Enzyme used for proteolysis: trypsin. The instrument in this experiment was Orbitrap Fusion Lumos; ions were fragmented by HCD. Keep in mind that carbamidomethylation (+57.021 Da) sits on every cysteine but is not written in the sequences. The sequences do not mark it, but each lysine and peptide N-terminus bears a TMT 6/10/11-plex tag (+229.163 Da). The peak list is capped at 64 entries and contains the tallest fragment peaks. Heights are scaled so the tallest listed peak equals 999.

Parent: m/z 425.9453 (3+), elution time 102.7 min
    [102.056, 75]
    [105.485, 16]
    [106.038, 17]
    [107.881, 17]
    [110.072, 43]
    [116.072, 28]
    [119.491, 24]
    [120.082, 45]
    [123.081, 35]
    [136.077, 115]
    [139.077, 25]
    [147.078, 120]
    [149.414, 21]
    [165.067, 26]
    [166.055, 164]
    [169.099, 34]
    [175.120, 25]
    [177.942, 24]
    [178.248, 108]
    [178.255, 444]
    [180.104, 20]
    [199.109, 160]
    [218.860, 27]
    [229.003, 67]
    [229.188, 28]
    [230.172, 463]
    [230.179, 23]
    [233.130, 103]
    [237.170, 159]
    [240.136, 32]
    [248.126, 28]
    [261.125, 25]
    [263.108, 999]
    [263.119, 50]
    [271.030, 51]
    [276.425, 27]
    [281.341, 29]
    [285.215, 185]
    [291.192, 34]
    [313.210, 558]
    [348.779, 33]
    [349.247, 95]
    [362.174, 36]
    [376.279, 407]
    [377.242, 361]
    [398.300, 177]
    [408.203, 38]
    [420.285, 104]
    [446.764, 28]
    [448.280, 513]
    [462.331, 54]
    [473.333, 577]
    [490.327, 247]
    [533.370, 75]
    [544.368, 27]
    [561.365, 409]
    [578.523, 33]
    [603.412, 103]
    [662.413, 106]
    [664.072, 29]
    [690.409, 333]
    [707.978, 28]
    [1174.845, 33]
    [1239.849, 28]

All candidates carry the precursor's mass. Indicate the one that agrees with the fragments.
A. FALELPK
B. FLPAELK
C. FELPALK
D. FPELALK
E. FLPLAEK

A. Matches (b and y ions) = 7 for A, 3 for B, 2 for C, 2 for D and 3 for E.

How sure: 98%
Labelled peaks: 102.056 [imm(E)], 120.082 [imm(F)], 230.172 [tag ion], 237.170 [y(2)²⁺], 349.247 [a(1)], 376.279 [y(1)], 377.242 [b(1)], 420.285 [a(2)], 448.280 [b(2)], 473.333 [y(2)], 533.370 [a(3)], 561.365 [b(3)], 662.413 [a(4)], 690.409 [b(4)]